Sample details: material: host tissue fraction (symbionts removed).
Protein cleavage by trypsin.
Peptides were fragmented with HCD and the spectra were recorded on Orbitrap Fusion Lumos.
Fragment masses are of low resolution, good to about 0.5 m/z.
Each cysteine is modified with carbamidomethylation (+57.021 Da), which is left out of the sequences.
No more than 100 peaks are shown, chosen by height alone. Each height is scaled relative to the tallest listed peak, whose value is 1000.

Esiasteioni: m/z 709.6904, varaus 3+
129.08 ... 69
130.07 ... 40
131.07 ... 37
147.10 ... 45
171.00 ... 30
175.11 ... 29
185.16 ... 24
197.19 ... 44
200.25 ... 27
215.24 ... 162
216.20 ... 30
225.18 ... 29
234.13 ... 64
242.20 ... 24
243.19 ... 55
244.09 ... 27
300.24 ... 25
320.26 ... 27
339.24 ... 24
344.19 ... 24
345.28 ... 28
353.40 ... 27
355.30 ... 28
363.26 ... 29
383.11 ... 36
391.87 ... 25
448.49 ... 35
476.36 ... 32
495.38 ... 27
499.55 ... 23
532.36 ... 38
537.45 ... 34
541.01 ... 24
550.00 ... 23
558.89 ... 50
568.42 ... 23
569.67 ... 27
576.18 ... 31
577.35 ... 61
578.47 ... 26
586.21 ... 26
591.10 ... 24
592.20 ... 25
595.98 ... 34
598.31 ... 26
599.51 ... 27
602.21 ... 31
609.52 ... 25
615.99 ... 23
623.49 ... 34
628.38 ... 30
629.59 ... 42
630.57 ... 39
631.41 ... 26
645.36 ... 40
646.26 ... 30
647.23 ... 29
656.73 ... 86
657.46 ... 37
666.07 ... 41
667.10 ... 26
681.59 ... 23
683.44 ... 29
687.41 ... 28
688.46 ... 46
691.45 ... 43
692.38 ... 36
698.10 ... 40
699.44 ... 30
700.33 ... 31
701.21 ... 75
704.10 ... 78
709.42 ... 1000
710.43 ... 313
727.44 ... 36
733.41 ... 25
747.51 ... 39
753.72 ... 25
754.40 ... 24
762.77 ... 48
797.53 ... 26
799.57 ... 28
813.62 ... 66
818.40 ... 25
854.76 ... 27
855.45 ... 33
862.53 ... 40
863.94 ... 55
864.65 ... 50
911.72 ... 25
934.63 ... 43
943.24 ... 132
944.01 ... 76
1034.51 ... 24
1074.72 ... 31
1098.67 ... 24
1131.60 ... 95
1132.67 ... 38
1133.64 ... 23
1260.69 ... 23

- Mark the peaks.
  147.10 [y1 +K], 234.13 [y2 +S], 363.26 [y3 +E], 476.36 [y4 +L], 577.35 [y5 +T], 747.51 [y7 +AV], 862.53 [y8 +D], 1131.60 [y11 +GPD], 727.44 [y14^2+ +GHK], 813.62 [y16^2+ +TA], 863.94 [y17^2+ +T], 943.24 [y19^2+ +GT], 243.19 [b2 +EI], 300.24 [b3 +G], 129.08 [y1-H2O], 225.18 [b2-H2O], 215.24 [a2], 704.10 [precursor-H2O^3+], 578.47 [y5 M+1], 1132.67 [y11 M+1]

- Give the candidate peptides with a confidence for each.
  EIGTTTAGHKGPDDAVTLESK
Probability: 0.99

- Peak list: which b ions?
  b2 and b3.